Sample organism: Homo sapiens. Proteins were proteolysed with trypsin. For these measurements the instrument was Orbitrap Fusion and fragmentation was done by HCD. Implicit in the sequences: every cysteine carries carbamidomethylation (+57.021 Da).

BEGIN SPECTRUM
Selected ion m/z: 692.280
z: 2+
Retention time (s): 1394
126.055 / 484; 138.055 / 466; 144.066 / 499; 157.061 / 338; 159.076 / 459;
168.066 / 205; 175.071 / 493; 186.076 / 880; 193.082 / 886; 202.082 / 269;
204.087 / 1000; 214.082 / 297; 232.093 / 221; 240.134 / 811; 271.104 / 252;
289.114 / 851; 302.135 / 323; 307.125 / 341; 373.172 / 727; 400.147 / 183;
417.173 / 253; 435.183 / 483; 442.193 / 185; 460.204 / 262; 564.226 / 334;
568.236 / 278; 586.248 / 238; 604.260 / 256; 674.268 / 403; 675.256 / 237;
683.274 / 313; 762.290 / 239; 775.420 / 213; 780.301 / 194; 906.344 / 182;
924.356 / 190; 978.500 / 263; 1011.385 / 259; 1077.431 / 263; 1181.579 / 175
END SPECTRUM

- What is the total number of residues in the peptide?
  15 residues long.

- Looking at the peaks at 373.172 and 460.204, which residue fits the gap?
  Subtraction gives 87.032, which matches the residue mass of serine (S) (87.032).

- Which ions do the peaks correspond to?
  - 193.082: y2
- 307.125: y4
- 435.183: y5
- 564.226: y6
- 780.301: y8
- 924.356: y10
- 1011.385: y11
- 159.076: b2
- 373.172: b4
- 460.204: b5
- 604.260: b7
- 1077.431: b11
- 175.071: y2-18
- 232.093: y3-18
- 289.114: y4-18
- 417.173: y5-18
- 675.256: y7-18
- 762.290: y8-18
- 906.344: y10-18
- 240.134: b3-18
- 442.193: b5-18
- 586.248: b7-18
- 683.274: precursor-18^2+
- 202.082: int. GGS
- 302.135: int. SVD

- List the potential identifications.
  1. ASVDSGSSEEQGGSS | 99%

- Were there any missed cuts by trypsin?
  No.

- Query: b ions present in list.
  b2, b4, b5, b7 and b11.

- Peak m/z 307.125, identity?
  The signal at m/z 307.125 is annotated y4: the last 4 residues (GGSS), charge 1+.